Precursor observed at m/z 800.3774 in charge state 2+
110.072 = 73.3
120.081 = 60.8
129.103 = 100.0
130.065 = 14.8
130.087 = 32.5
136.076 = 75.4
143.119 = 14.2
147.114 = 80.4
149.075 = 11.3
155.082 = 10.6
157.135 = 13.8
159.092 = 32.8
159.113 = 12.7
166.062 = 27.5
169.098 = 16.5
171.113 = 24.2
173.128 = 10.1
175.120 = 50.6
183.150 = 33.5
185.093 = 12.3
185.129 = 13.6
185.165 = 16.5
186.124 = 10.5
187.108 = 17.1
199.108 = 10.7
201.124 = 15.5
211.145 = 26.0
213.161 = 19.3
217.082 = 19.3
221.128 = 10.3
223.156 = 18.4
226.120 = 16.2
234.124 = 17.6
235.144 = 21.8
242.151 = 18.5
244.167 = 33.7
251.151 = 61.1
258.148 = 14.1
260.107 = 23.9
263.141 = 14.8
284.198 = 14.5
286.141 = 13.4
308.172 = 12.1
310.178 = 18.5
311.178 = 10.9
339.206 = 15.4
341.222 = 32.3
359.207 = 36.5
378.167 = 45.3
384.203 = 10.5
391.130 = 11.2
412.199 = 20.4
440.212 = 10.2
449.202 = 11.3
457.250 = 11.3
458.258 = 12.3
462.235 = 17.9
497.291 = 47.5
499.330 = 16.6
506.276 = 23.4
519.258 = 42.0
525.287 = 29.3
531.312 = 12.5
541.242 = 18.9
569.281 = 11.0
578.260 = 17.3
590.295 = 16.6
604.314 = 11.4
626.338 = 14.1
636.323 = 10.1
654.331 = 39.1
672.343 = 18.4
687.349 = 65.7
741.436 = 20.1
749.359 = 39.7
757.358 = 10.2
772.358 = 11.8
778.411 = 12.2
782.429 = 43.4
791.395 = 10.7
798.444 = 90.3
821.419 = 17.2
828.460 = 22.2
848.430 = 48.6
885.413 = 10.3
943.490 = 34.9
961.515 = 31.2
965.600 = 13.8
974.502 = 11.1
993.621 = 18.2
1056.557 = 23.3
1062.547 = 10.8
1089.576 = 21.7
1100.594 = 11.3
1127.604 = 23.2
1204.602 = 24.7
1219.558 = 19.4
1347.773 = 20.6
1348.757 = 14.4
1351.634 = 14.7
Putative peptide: FTM(ox)DQLVNEFPSR
Conf.: 99%
Modified residues: oxidation on M3; Explained intensity: 15%; Backbone bonds with an ion: 9 of 12
Ions assigned:
* 120.08 = F immonium
* 175.12 = y1
* 848.43 = y7
* 749.36 = y6
* 359.21 = y3
* 961.52 = y8
* 1204.60 = y10
* 506.28 = y4
* 1089.58 = y9
* 1351.63 = y11
* 221.13 = a2

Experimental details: Digestion of the proteins employed trypsin. These are HCD spectra.